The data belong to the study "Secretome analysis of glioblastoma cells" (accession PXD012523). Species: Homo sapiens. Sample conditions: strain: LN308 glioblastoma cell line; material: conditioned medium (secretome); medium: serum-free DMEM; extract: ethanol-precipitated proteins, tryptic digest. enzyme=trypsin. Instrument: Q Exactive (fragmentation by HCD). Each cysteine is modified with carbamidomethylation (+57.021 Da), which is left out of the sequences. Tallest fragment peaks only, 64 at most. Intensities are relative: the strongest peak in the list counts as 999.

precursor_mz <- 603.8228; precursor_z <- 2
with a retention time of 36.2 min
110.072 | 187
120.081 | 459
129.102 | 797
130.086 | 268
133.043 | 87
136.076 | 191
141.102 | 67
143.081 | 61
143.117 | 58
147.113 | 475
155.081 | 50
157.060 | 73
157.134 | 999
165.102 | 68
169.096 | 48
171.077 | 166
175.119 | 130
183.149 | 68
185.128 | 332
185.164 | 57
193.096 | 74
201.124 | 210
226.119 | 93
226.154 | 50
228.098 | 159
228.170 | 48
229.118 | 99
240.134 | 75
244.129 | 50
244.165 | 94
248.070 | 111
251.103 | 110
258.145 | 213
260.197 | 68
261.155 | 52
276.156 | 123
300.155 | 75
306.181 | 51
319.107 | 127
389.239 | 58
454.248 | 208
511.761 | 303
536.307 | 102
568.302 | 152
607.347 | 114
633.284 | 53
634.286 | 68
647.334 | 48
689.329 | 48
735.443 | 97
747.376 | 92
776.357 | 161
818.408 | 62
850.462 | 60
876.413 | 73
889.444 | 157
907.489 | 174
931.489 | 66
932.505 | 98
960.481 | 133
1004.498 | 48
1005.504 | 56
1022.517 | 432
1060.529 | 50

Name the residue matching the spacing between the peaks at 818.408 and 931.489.
The peaks are 113.081 apart, matching leucine or isoleucine (L/I) with residue mass 113.084.

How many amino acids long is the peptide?
Length: 11 residues.

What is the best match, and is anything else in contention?
ALDGDKAFLEK
Confidence: 99%
Not ruled out: -

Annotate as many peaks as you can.
m/z 120.081: immonium F
m/z 129.102: y1-H2O
m/z 130.086: y1-NH3
m/z 147.113: y1
m/z 157.134: a2
m/z 185.128: b2
m/z 201.124: internal LD-CO
m/z 229.118: internal LD
m/z 244.129: internal DK
m/z 258.145: y2-H2O
m/z 276.156: y2
m/z 300.155: b3
m/z 389.239: y3
m/z 454.248: y8++
m/z 511.761: y9++
m/z 536.307: y4
m/z 568.302: y10++
m/z 607.347: y5
m/z 735.443: y6
m/z 818.408: b8
m/z 850.462: y7
m/z 907.489: y8
m/z 931.489: b9
m/z 1004.498: y9-H2O
m/z 1005.504: y9-H2O M+1
m/z 1022.517: y9
m/z 1060.529: b10